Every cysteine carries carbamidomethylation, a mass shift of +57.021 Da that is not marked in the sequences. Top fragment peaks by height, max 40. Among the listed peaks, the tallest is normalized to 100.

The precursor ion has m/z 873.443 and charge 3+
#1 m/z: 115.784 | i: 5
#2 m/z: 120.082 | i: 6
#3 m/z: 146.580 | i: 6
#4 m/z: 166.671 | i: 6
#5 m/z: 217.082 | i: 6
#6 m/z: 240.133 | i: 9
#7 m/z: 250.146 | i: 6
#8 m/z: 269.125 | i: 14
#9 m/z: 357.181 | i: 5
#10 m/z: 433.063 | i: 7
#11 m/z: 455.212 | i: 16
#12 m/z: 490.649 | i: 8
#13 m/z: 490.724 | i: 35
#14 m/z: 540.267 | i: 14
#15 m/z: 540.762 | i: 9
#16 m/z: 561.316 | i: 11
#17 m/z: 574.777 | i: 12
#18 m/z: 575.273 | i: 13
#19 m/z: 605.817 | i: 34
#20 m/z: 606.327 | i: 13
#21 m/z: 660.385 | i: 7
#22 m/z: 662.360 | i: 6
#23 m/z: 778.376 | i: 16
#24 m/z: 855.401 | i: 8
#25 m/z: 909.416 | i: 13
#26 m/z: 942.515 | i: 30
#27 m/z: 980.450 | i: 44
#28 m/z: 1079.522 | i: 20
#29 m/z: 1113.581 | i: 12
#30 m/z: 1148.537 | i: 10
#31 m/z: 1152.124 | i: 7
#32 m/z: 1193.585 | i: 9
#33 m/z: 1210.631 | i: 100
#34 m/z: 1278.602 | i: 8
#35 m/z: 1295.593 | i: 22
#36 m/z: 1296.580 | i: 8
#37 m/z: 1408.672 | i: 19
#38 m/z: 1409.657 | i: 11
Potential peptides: no reliable match
Observed mass: 2617.307 Da

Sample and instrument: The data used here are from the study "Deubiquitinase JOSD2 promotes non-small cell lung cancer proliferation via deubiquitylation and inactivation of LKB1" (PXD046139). The sample is from Homo sapiens. Conditions of this sample: material: cell lysate affinity pull-down. The protease used was trypsin. Acquisition: HCD on Q Exactive Plus.